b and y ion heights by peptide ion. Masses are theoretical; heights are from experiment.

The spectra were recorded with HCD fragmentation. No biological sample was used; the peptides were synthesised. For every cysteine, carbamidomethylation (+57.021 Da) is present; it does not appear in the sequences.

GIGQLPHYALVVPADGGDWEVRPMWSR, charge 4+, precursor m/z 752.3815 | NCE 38
```
171.113,"10" <b2>
175.119,"23" <y1>
228.134,"3" <b3>
262.151,"4" <y2>
356.193,"4" <b4>
416.716,"1" <y6^2+>
448.230,"3" <y3>
466.250,"18" <y7^2+>
525.790,"2" <b10^2+>
530.771,"2" <y8^2+>
575.324,"2" <b11^2+>
586.939,"10" <y15^3+>
623.811,"61" <y9^2+>
676.324,"25" <y5>
703.389,"3" <b7>
709.835,"4" <y11^2+>
738.346,"71" <y12^2+>
795.860,"36" <y13^2+>
831.378,"41" <y14^2+>
866.452,"8" <b8>
879.904,"100" <y15^2+>
929.439,"8" <y16^2+>
931.493,"4" <y7>
937.489,"17" <b9>
978.973,"3" <y17^2+>
1035.515,"3" <y18^2+>
1050.573,"28" <b10>
1071.033,"3" <y19^2+>
1149.641,"22" <b11>
1152.565,"2" <y20^2+>
1246.615,"2" <y9>
1248.710,"6" <b12>
```

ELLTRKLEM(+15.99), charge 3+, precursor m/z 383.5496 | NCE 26
```
166.053,"18" <y1>
243.134,"3" <b2>
295.096,"1" <y2>
346.692,"6" <y5^2+>
356.218,"64" <b3>
371.235,"5" <b6^2+>
397.215,"61" <y6^2+>
453.758,"100" <y7^2+>
492.298,"3" <b8^2+>
510.300,"8" <y8^2+>
536.275,"2" <y4>
741.462,"4" <b6>
793.424,"1" <y6>
```

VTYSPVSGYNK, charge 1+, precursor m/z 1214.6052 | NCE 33
```
147.113,"8" <y1>
201.123,"12" <b2>
261.156,"40" <y2>
424.219,"26" <y3>
451.219,"22" <b4>
481.241,"55" <y4>
548.271,"13" <b5>
568.273,"95" <y5>
764.394,"100" <y7>
791.393,"7" <b8>
851.426,"27" <y8>
```

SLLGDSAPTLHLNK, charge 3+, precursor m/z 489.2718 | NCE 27
```
131.081,"1" <y2^2+>
147.113,"5" <y1>
201.123,"72" <b2>
261.156,"10" <y2>
314.207,"8" <b3>
371.229,"1" <b4>
374.240,"8" <y3>
411.745,"42" <y7^2+>
447.264,"9" <y8^2+>
490.780,"18" <y9^2+>
511.299,"13" <y4>
548.293,"19" <y10^2+>
576.804,"78" <y11^2+>
633.346,"83" <y12^2+>
644.325,"1" <b7>
725.430,"6" <y6>
822.483,"100" <y7>
893.520,"10" <y8>
980.552,"8" <y9>
1095.579,"3" <y10>
1152.601,"6" <y11>
```

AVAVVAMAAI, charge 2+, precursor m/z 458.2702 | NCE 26
```
132.102,"100" <y1>
171.113,"23" <b2>
203.139,"39" <y2>
242.150,"27" <b3>
341.218,"28" <b4>
784.439,"61" <b9>
```